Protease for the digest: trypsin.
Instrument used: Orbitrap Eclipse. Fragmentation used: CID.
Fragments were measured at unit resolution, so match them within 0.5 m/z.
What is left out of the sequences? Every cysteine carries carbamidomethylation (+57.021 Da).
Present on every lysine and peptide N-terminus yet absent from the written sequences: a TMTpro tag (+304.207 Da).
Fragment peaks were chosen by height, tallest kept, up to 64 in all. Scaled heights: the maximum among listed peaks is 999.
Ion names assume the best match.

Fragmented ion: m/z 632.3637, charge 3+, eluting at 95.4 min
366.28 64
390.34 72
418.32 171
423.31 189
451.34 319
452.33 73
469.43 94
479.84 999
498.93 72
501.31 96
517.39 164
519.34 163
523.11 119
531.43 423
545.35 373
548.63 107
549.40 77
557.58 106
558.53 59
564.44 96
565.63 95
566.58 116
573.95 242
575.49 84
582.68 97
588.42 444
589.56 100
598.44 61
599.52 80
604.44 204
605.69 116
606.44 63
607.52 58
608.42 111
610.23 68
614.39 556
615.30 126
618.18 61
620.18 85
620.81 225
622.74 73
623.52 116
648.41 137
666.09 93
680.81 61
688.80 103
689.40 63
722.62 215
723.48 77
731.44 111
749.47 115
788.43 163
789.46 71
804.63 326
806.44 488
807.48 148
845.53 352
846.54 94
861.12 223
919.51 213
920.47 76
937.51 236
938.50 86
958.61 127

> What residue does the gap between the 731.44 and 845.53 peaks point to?
Here the gap is 114.09, a match for asparagine (N) with its residue mass of 114.04.

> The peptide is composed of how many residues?
It contains 14 residues.

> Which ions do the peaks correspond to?
501.31 y4+
648.41 y5+
749.47 y6+
806.44 y7+
937.51 y8+
469.43 y8++
517.39 b2+
731.44 b4+
845.53 b5+
958.61 b6+
479.84 b6++
545.35 b7++
804.63 b12++
861.12 b13++
614.39 b3-H2O+
604.44 a3+
573.95 b8++ or y10-H2O++
615.30 b3-H2O+ isotope
807.48 y7+ isotope
846.54 b5+ isotope
938.50 y8+ isotope

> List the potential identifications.
VLDVNLMGTFNVIR
Certainty: 0.99
Also possible: none

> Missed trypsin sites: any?
No missed cleavages.

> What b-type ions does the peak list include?
b2, b4, b5, b6, b7, b12 and b13.

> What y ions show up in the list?
y4, y5, y6, y7 and y8.

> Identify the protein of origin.
3-hydroxyacyl-CoA dehydrogenase type-2 (HSD17B10, Q99714), residues 117 to 130.